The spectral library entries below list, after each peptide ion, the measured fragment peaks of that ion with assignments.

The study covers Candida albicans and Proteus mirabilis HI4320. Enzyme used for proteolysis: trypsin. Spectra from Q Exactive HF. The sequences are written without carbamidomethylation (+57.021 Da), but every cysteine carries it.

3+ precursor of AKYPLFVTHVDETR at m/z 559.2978
120.081 38 F immonium
129.066 7
129.102 100
130.087 10
133.061 9
136.076 31 Y immonium
143.081 11
146.096 78
147.113 16
157.133 8
158.092 7 y1-NH3
169.097 11
169.133 11
173.128 7
175.119 33 y1
183.113 12 b2-NH3
183.149 28
185.128 8
197.128 18
199.180 10
200.139 22 b2
201.123 8
211.144 30
213.087 9
215.139 22
217.133 78
230.077 8
233.165 8
243.134 9
244.093 23
245.128 13
246.156 9
261.123 11
261.158 7
267.115 8
276.166 29 y2
316.164 10
317.219 8
320.161 13
358.212 18 internal-PLF
360.156 9
363.205 10 b3
387.208 9
402.282 7
405.210 11 y3
428.251 10
430.302 10
520.233 10 y4
531.323 8
540.289 16
575.356 24
588.309 7
589.316 10
619.306 13 y5
717.410 8
756.364 15 y6
773.415 27
857.409 26 y7
875.480 15
890.441 10
956.476 13 y8
958.492 12
1073.519 11
1103.539 12 y9
Probability correct: 99%

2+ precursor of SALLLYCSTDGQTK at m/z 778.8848
120.081 17
129.066 6
129.103 14 y1-H2O
131.082 17 a2
136.076 22 Y immonium
147.112 15 y1
153.102 11
159.076 32 b2
175.119 22
197.128 8
199.179 21 internal-LL-CO
201.085 8
216.218 21
223.157 8
227.139 18
227.176 26 internal-LL
229.097 17
229.120 19
239.112 7
240.099 11
242.151 8
248.158 11 y2
251.150 9
254.150 8 b3-H2O
257.091 8
257.123 10
259.093 8
272.160 100 b3
319.139 9
324.099 8 internal-YC
346.174 8
353.172 8
357.249 8 a4
358.204 9 y3-H2O
367.234 11 b4-H2O
376.171 12
385.244 34 b4
433.241 41 y4
467.227 11
468.209 11
548.259 10
585.296 9
649.319 14 y6
730.419 29
736.347 16 y7
801.454 32
896.369 15 y8
900.523 36
1056.608 17
1057.627 11
1059.441 26 y9
1172.531 16 y10
1173.521 8
1186.685 10
1186.991 8
1384.835 8
Probability correct: 99%

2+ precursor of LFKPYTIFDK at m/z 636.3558
120.081 50 F immonium
127.086 6
129.102 100 y1-H2O
130.087 11 y1-NH3
136.076 8 Y immonium
147.113 18 y1
155.118 5
157.133 3
159.078 4
159.092 6
169.096 3
169.134 2
175.092 3
175.118 7
183.150 2
186.124 3
187.144 6
201.123 5
202.886 2
219.115 5
220.093 2
226.156 3
233.129 13
233.165 20 a2
244.134 3
261.123 15
261.156 4 b2
262.140 12 y2
265.117 3
276.170 7
297.158 3
302.059 2
315.203 7
344.161 17 internal-PYT-H2O
360.193 3
362.171 22 internal-PYT
409.209 13 y3
429.246 3
447.267 3
457.244 8
462.231 3
475.255 6 internal-PYTI
490.261 3
522.294 6 y4
623.339 10 y5
639.264 3
737.354 5 internal-PYTIFD
758.383 3
786.400 4 y6
811.398 3
883.457 19 y7
1011.579 2
Probability correct: 99%

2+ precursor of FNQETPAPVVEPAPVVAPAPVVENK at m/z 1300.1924
120.081 20 F immonium
141.102 6 internal-PA-CO
169.098 21 internal-PA
169.134 32 internal-PV-CO
197.129 40 internal-PV
243.109 14 internal-NQ
258.109 14 internal-QE
261.156 16 y2
262.119 19 b2
266.150 17 internal-PAP
268.165 8 internal-APV
296.197 43 internal-PVV
337.224 18
341.146 14 internal-QET-H2O
342.129 8
359.156 18 internal-QET
365.219 57 internal-PAPV
367.235 15 internal-APVV
372.151 6 internal-NQE
372.189 8 y3-H2O
373.149 10 b3-NH3
390.179 18 b3
397.254 6
425.240 43 internal-PVVE
436.302 12
448.258 9
455.187 6
456.178 6
464.287 45 internal-PAPVV
473.199 8 internal-NQET
476.251 13
489.268 24 y4
496.279 7
507.330 7
519.220 12 b4
535.324 31 internal-PAPVVA
565.335 14
575.329 9
585.232 7
593.330 54 internal-PAPVVE
602.257 10 b5-H2O
603.245 8 b5-NH3
620.267 10 b5
664.367 12
668.364 11 y6-NH3
685.389 77 y6
703.415 9
761.422 9
770.348 8 b7-H2O
771.333 7 b7-NH3
788.357 10 b7
836.455 10 y8-NH3
853.478 100 y8
924.516 51 y9
959.558 11
1023.585 16 y10
1127.646 11
1219.706 36 y12
1387.797 48 y14
1516.844 8 y15
1615.911 7 y16
1812.044 13 y18
1813.025 13
1980.124 8 y20
Probability correct: 99%